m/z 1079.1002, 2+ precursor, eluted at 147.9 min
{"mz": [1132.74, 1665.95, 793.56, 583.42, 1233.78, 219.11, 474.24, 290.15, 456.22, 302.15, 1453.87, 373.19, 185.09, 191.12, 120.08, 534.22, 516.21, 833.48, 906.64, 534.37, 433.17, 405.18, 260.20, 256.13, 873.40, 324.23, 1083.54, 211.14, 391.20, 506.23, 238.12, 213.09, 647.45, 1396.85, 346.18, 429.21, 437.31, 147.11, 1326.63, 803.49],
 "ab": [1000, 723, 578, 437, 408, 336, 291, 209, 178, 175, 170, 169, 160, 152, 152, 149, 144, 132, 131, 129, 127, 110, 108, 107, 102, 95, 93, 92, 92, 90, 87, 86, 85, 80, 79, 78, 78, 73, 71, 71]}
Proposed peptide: AFATTPDGYTPELPLPLIIK
Confidence in the match: 0.99
Modified residues: none
Elemental formula: C103H161N21O29
Precursor error: +4.1 ppm
Explained intensity: 82%
Bond coverage: 13 of 19
Protein: Desmocollin-2 (DSC2, Q02487)
Residues: 213-232
Protein's organism: Homo sapiens
Observed mass: 2156.186 Da
Peak assignments: 147.11 y1, 260.20 y2, 583.42 y5, 793.56 y7, 906.64 y8, 1132.74 y10, 1233.78 y11, 1396.85 y12, 1453.87 y13, 1665.95 y15, 833.48 y15(2+), 219.11 b2, 290.15 b3, 391.20 b4, 373.19 b4-H2O, 474.24 b5-H2O, 191.12 a2, 185.09 internal-PD-CO, 211.14 internal-LP, 213.09 internal-PD, 324.23 internal-LPL, 433.17 internal-PDGY, 437.31 internal-LPLI, 534.22 internal-PDGYT, 534.37 internal-PLPLI, 647.45 internal-PLPLII, 120.08 immonium F

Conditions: In terms of species, the sample is from Homo sapiens. Recorded for this sample: material: stimulated saliva; extract: LysC and trypsin digest; method: nano-LC C18 reversed phase, Q Exactive HF, top12 DDA HCD. The data were collected using HCD fragmentation.